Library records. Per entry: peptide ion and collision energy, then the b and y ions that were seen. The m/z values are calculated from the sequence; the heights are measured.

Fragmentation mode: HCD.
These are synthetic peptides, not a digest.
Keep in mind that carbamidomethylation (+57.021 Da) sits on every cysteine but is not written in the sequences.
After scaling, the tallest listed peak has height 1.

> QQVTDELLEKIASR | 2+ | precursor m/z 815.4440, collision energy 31
175.119 / 0.21 (y1), 257.124 / 0.48 (b2), 262.151 / 0.17 (y2), 333.188 / 0.42 (y3), 356.193 / 0.22 (b3)
446.272 / 0.27 (y4), 465.293 / 0.02 (y8^2+), 529.814 / 0.21 (y9^2+), 572.267 / 0.02 (b5), 574.367 / 0.44 (y5)
587.327 / 0.10 (y10^2+), 637.851 / 0.21 (y11^2+), 687.385 / 0.36 (y12^2+), 703.410 / 0.47 (y6), 816.494 / 0.73 (y7)
929.578 / 0.41 (y8), 1058.620 / 0.52 (y9), 1173.647 / 0.43 (y10), 1184.616 / 0.05 (b10), 1274.695 / 1.00 (y11)
1373.763 / 0.59 (y12)

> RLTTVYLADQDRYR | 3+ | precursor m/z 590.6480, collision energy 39
175.119 / 0.64 (y1), 186.124 / 0.01 (b3^2+), 247.645 / 0.92 (y3^2+), 270.192 / 0.04 (b2), 305.159 / 0.05 (y4^2+)
338.182 / 0.29 (y2), 367.713 / 0.02 (b6^2+), 369.188 / 1.00 (y5^2+), 371.240 / 0.05 (b3), 424.255 / 0.02 (b7^2+)
426.702 / 0.06 (y6^2+), 462.220 / 0.06 (y7^2+), 472.288 / 0.36 (b4), 494.283 / 0.16 (y3), 518.762 / 0.07 (y8^2+)
571.356 / 0.78 (b5), 600.294 / 0.10 (y9^2+), 609.310 / 0.02 (y4), 649.828 / 0.04 (y10^2+), 700.352 / 0.07 (y11^2+)
716.881 / 0.06 (b12^2+), 734.420 / 0.53 (b6), 737.369 / 0.05 (y5), 750.876 / 0.11 (y12^2+), 807.418 / 0.17 (y13^2+)
847.504 / 0.11 (b7), 852.396 / 0.03 (y6), 918.541 / 0.04 (b8), 923.433 / 0.04 (y7), 1033.568 / 0.23 (b9)
1036.517 / 0.02 (y8), 1199.580 / 0.02 (y9), 1276.653 / 0.07 (b11)

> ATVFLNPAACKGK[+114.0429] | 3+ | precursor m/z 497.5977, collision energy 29
173.092 / 0.30 (b2), 261.156 / 0.26 (y1), 272.160 / 0.04 (b3), 318.177 / 0.13 (y2), 339.174 / 0.03 (y5^2+)
419.229 / 0.09 (b4), 423.219 / 0.85 (y7^2+), 446.272 / 0.19 (y3), 480.240 / 0.20 (y8^2+), 532.313 / 0.07 (b5)
536.782 / 0.03 (y9^2+), 606.303 / 0.32 (y4), 610.316 / 0.10 (y10^2+), 615.819 / 0.04 (b12^2+), 646.356 / 0.23 (b6)
659.850 / 0.04 (y11^2+), 677.340 / 0.83 (y5), 748.377 / 0.21 (y6), 845.430 / 1.00 (y7), 959.473 / 0.19 (y8)
1072.557 / 0.04 (y9)

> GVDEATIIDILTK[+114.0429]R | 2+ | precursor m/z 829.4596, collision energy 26
175.119 / 0.06 (y1), 272.124 / 0.06 (b3), 401.167 / 0.07 (b4), 417.257 / 0.06 (y2), 472.204 / 0.09 (b5)
518.305 / 0.21 (y3), 573.251 / 0.16 (b6), 593.861 / 0.02 (y9^2+), 631.389 / 0.25 (y4), 686.336 / 0.20 (b7)
693.901 / 0.04 (y11^2+), 744.473 / 0.16 (y5), 751.415 / 0.11 (y12^2+), 799.420 / 0.10 (b8), 859.500 / 0.58 (y6)
914.447 / 0.07 (b9), 972.584 / 1.00 (y7), 1027.531 / 0.08 (b10), 1085.668 / 0.34 (y8), 1140.615 / 0.04 (b11)
1186.715 / 0.40 (y9), 1257.753 / 0.14 (y10)

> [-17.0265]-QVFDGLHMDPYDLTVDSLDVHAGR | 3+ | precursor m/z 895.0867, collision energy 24
175.119 / 0.05 (y1), 220.622 / 0.07 (y4^2+), 232.140 / 0.16 (y2), 270.156 / 0.14 (y5^2+), 303.178 / 0.28 (y3)
327.670 / 0.05 (y6^2+), 358.176 / 0.02 (b3), 384.212 / 0.07 (y7^2+), 427.728 / 0.25 (y8^2+), 440.236 / 0.43 (y4)
473.203 / 0.05 (b4), 485.241 / 0.17 (y9^2+), 530.225 / 0.15 (b5), 534.775 / 0.20 (y10^2+), 539.305 / 0.23 (y5)
562.247 / 0.04 (b10^2+), 585.299 / 0.25 (y11^2+), 641.841 / 0.19 (y12^2+), 643.309 / 0.05 (b6), 654.332 / 0.50 (y6)
699.355 / 0.06 (y13^2+), 701.293 / 0.11 (b12^2+), 757.835 / 0.07 (b13^2+), 767.416 / 0.22 (y7), 780.367 / 0.14 (b7)
808.359 / 0.28 (b14^2+), 829.413 / 0.19 (y15^2+), 854.448 / 0.41 (y8), 911.408 / 0.07 (b8), 952.446 / 0.09 (y17^2+)
969.475 / 1.00 (y9), 1020.976 / 0.09 (y18^2+), 1026.435 / 0.46 (b9), 1068.543 / 0.39 (y10), 1123.488 / 0.05 (b10)
1169.591 / 0.26 (y11), 1191.041 / 0.03 (b21^2+), 1282.675 / 0.05 (y12), 1286.551 / 0.12 (b11), 1397.702 / 0.03 (y13)
1401.578 / 0.32 (b12), 1514.662 / 0.11 (b13), 1615.710 / 0.04 (b14)

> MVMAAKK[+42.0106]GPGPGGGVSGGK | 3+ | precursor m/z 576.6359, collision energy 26
231.116 / 0.22 (b2), 348.188 / 0.01 (y4), 358.190 / 0.07 (y9^2+), 362.157 / 0.04 (b3), 433.194 / 0.02 (b4)
435.227 / 0.04 (y11^2+), 463.738 / 0.01 (y12^2+), 548.791 / 0.02 (y13^2+), 561.299 / 0.01 (y7), 612.838 / 0.08 (y14^2+)
618.321 / 0.02 (y8), 648.357 / 0.29 (y15^2+), 683.875 / 0.38 (y16^2+), 715.373 / 0.07 (y9), 749.396 / 1.00 (y17^2+)
772.395 / 0.03 (y10), 798.930 / 0.12 (y18^2+), 859.453 / 0.02 (b8), 869.448 / 0.05 (y11), 926.469 / 0.07 (y12)
1013.527 / 0.01 (b10), 1096.575 / 0.03 (y13)

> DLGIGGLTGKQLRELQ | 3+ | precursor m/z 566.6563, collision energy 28
147.076 / 0.02 (y1), 229.118 / 0.18 (b2), 286.140 / 0.19 (b3), 399.224 / 0.02 (b4), 536.809 / 0.02 (y9^2+)
545.304 / 0.01 (y4), 577.332 / 0.03 (b12^2+), 593.351 / 0.01 (y10^2+), 621.862 / 0.05 (y11^2+), 650.373 / 0.58 (y12^2+)
658.388 / 0.01 (y5), 706.915 / 0.11 (y13^2+), 735.425 / 1.00 (y14^2+), 786.447 / 0.02 (y6), 971.563 / 0.02 (y8)
1072.611 / 0.01 (y9)

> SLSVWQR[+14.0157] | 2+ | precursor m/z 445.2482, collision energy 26
189.135 / 0.05 (y1), 201.123 / 0.28 (b2), 288.155 / 0.08 (b3), 301.674 / 0.01 (y4^2+), 317.193 / 0.06 (y2)
503.272 / 0.44 (y3), 602.341 / 0.16 (y4), 689.373 / 1.00 (y5)

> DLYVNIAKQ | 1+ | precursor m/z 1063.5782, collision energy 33
147.076 / 0.09 (y1), 229.118 / 0.31 (b2), 275.171 / 0.31 (y2), 346.208 / 0.22 (y3), 392.182 / 1.00 (b3)
459.293 / 0.10 (y4), 491.250 / 0.38 (b4), 573.336 / 0.15 (y5), 605.293 / 0.27 (b5), 672.404 / 0.06 (y6)
718.377 / 0.21 (b6), 789.414 / 0.04 (b7), 835.467 / 0.03 (y7), 948.551 / 0.04 (y8)

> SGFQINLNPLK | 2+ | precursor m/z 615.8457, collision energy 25
145.061 / 0.05 (b2), 147.113 / 0.18 (y1), 260.197 / 0.06 (y2), 292.129 / 0.42 (b3), 349.713 / 0.01 (y6^2+)
357.250 / 0.76 (y3), 420.188 / 0.58 (b4), 470.285 / 0.21 (y8^2+), 471.293 / 0.45 (y4), 533.272 / 0.25 (b5)
543.819 / 0.35 (y9^2+), 572.330 / 0.02 (y10^2+), 584.377 / 0.21 (y5), 647.315 / 0.05 (b6), 698.420 / 1.00 (y6)
760.399 / 0.09 (b7), 811.504 / 0.89 (y7), 874.442 / 0.07 (b8), 939.562 / 0.37 (y8), 1084.579 / 0.03 (b10)
1086.631 / 0.02 (y9)

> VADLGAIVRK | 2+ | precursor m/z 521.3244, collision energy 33
147.113 / 0.10 (y1), 171.113 / 0.23 (b2), 286.140 / 0.60 (b3), 303.214 / 0.04 (y2), 322.216 / 0.03 (y6^2+)
378.758 / 0.11 (y7^2+), 399.224 / 0.03 (b4), 402.282 / 0.09 (y3), 436.272 / 0.16 (y8^2+), 456.245 / 0.02 (b5)
471.790 / 0.19 (y9^2+), 515.366 / 0.10 (y4), 527.282 / 0.02 (b6), 586.404 / 0.17 (y5), 640.366 / 0.02 (b7)
643.425 / 1.00 (y6), 756.509 / 0.29 (y7), 871.536 / 0.58 (y8), 895.536 / 0.01 (b9), 942.573 / 0.22 (y9)

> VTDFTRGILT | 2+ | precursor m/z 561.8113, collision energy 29
120.066 / 0.42 (y1), 201.123 / 0.80 (b2), 233.150 / 0.50 (y2), 316.150 / 0.16 (b3), 389.198 / 0.06 (b7^2+)
445.740 / 0.10 (b8^2+), 463.219 / 0.02 (b4), 502.282 / 0.04 (b9^2+), 512.277 / 0.02 (y9^2+), 559.356 / 0.07 (y5)
660.404 / 0.21 (y6), 720.367 / 0.04 (b6), 777.389 / 0.12 (b7), 807.472 / 0.30 (y7), 890.473 / 0.55 (b8)
922.499 / 1.00 (y8), 1003.557 / 0.20 (b9), 1023.547 / 0.41 (y9)

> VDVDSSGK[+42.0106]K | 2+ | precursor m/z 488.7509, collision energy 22
147.113 / 0.06 (y1), 215.103 / 0.81 (b2), 314.171 / 0.20 (b3), 317.218 / 0.02 (y2), 374.240 / 0.11 (y3)
381.703 / 0.25 (y7^2+), 429.198 / 0.14 (b4), 439.217 / 0.04 (y8^2+), 461.272 / 0.17 (y4), 516.230 / 0.05 (b5)
548.304 / 0.43 (y5), 603.262 / 0.02 (b6), 663.331 / 0.80 (y6), 762.399 / 1.00 (y7), 830.389 / 0.03 (b8)
877.426 / 0.48 (y8)